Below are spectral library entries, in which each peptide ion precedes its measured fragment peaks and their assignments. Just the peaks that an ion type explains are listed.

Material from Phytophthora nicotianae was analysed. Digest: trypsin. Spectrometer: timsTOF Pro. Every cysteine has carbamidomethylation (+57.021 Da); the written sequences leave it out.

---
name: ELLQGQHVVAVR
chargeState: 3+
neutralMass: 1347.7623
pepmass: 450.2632
mz: [215.142, 323.150, 345.227, 396.235, 444.297, 543.363, 663.397, 680.424, 808.483, 848.471, 865.504, 976.532, 993.576, 1106.652]
intensity: [6.7, 3.2, 9.5, 7.7, 45.5, 57.1, 5.6, 70.2, 9.2, 10.8, 66.4, 100.0, 18.7, 38.5]
label: ["a2", "GQH internal", "y3", "y7-NH3^2+", "y4", "y5", "y6-NH3", "y6", "y7", "y8-NH3", "y8", "y9-NH3", "y9", "y10"]
Conf.: 0.99

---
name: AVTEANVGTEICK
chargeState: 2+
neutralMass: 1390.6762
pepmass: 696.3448
mz: [383.194, 420.231, 444.251, 454.229, 472.244, 549.274, 569.264, 650.323, 657.364, 685.357, 707.343, 806.413, 903.432, 920.454, 991.497, 1120.528, 1221.585]
intensity: [7.3, 9.2, 4.8, 5.4, 11.9, 5.6, 6.6, 8.9, 5.5, 22.1, 87.5, 27.5, 5.0, 60.7, 58.5, 16.1, 100.0]
label: ["b4-H2O", "y3", "a5", "b5-H2O", "b5", "y4", "b6-NH3", "y5", "a7", "b7", "y6", "y7", "y8-NH3", "y8", "y9", "y10", "y11"]
Conf.: 0.99

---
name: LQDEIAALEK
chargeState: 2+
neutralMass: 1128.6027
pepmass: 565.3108
mz: [242.152, 276.157, 314.174, 357.178, 358.164, 373.137, 385.208, 389.241, 460.277, 469.195, 486.220, 531.315, 644.401, 724.363, 741.382, 755.430, 773.442, 888.469, 983.513, 998.521, 999.502, 1016.534, 1129.613]
intensity: [2.2, 1.1, 1.2, 2.7, 1.8, 1.1, 1.1, 4.1, 6.2, 1.8, 3.5, 13.5, 9.1, 3.2, 1.1, 2.2, 16.0, 100.0, 1.3, 13.8, 25.8, 32.0, 28.6]
label: ["b2", "y2", "EIA internal", "b3", "DEI internal", "QDE internal", "EIAA internal", "y3", "y4", "b4-NH3", "b4", "y5", "y6", "b7-NH3", "b7", "y7-H2O", "y7", "y8", "b9", "y9-H2O", "y9-NH3", "y9", "p"]
Conf.: 0.99

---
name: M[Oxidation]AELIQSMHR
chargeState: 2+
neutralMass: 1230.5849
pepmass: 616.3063
mz: [219.079, 312.180, 348.122, 442.738, 461.210, 498.256, 530.253, 641.287, 658.312, 702.348, 771.396, 867.452, 884.475, 1013.519, 1231.598]
intensity: [2.0, 2.8, 8.1, 2.9, 5.4, 2.4, 11.1, 7.5, 29.2, 1.6, 27.3, 1.9, 28.6, 19.2, 100.0]
label: ["b2", "y2", "b3", "y7^2+", "b4", "y8-H2O^2+", "y4", "y5-NH3", "y5", "b6", "y6", "y7-NH3", "y7", "y8", "p"]
Conf.: 0.99

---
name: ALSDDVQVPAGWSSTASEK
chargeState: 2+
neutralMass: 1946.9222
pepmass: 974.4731
mz: [363.193, 502.207, 583.274, 601.286, 622.305, 709.343, 729.338, 800.418, 810.403, 811.394, 828.411, 1023.477, 1120.528, 1219.601, 1239.608, 1347.671, 1446.731, 1763.821, 1947.936]
intensity: [1.5, 1.4, 1.4, 2.7, 2.4, 4.2, 12.2, 2.4, 1.1, 2.1, 41.2, 1.7, 44.0, 5.3, 1.6, 4.4, 1.4, 1.1, 100.0]
label: ["y3", "b5", "b6-H2O", "b6", "y6", "y7", "b7", "a8", "b8-H2O", "b8-NH3", "b8", "y10", "y11", "y12", "b12", "y13", "y14", "y17", "p"]
Conf.: 0.99

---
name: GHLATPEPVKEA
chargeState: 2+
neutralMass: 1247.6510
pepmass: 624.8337
mz: [347.194, 353.680, 379.215, 462.249, 480.261, 543.313, 706.352, 769.412, 870.466, 874.481, 902.470, 941.498, 1054.588, 1141.587, 1159.611, 1248.658]
intensity: [3.2, 1.9, 1.5, 3.6, 12.3, 5.1, 9.9, 10.0, 7.1, 1.4, 11.6, 7.1, 14.6, 6.1, 12.1, 100.0]
label: ["y3", "b7^2+", "b4", "b5-H2O", "b5", "y5", "b7", "y7", "y8", "a9", "b9", "y9", "y10", "b11-H2O", "b11", "p"]
Conf.: 0.99